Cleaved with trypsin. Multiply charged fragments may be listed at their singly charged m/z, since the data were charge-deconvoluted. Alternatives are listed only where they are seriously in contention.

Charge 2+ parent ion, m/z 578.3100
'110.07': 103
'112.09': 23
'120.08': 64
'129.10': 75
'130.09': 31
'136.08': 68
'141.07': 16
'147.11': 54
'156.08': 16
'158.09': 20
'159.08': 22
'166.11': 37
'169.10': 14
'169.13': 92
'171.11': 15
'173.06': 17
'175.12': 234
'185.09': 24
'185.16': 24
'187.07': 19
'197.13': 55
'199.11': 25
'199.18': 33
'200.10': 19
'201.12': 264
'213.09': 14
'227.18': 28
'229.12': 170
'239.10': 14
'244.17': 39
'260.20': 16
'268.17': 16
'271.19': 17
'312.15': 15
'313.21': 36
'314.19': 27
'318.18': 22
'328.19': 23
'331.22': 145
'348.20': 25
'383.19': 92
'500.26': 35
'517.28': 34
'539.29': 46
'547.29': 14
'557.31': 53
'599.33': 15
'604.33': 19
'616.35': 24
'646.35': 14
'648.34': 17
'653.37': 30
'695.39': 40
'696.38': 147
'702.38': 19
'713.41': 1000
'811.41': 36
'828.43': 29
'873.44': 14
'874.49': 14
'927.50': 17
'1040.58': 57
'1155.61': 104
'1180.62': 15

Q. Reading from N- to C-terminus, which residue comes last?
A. Arginine (R)

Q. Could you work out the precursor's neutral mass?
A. 1154.605 Da; that is (m/z − 1.00728) times 2.

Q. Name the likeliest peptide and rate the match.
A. DLVDPVADRR
Match probability: 0.99

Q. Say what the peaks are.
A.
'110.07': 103 ?
'112.09': 23 immonium R-NH3
'120.08': 64 ?
'129.10': 75 ?
'130.09': 31 ?
'136.08': 68 ?
'141.07': 16 ?
'147.11': 54 ?
'156.08': 16 ?
'158.09': 20 y1-NH3
'159.08': 22 internal-AD-CO
'166.11': 37 ?
'169.10': 14 ?
'169.13': 92 internal-PV-CO
'171.11': 15 internal-VA
'173.06': 17 ?
'175.12': 234 y1
'185.09': 24 internal-DP-CO
'185.16': 24 ?
'187.07': 19 internal-AD
'197.13': 55 internal-PV
'199.11': 25 ?
'199.18': 33 ?
'200.10': 19 ?
'201.12': 264 a2
'213.09': 14 internal-DP
'227.18': 28 ?
'229.12': 170 b2
'239.10': 14 ?
'244.17': 39 ?
'260.20': 16 ?
'268.17': 16 internal-PVA
'271.19': 17 ?
'312.15': 15 internal-VDP
'313.21': 36 y2-H2O
'314.19': 27 y2-NH3
'318.18': 22 ?
'328.19': 23 b3
'331.22': 145 y2
'348.20': 25 y6-H2O 2+
'383.19': 92 internal-DPVA
'500.26': 35 y4-NH3
'517.28': 34 y4
'539.29': 46 internal-PVADR
'547.29': 14 ?
'557.31': 53 ?
'599.33': 15 y5-NH3
'604.33': 19 ?
'616.35': 24 y5
'646.35': 14 ?
'648.34': 17 ?
'653.37': 30 ?
'695.39': 40 y6-H2O
'696.38': 147 y6-NH3
'702.38': 19 ?
'713.41': 1000 y6
'811.41': 36 y7-NH3
'828.43': 29 y7
'873.44': 14 ?
'874.49': 14 ?
'927.50': 17 y8
'1040.58': 57 y9
'1155.61': 104 prec
'1180.62': 15 ?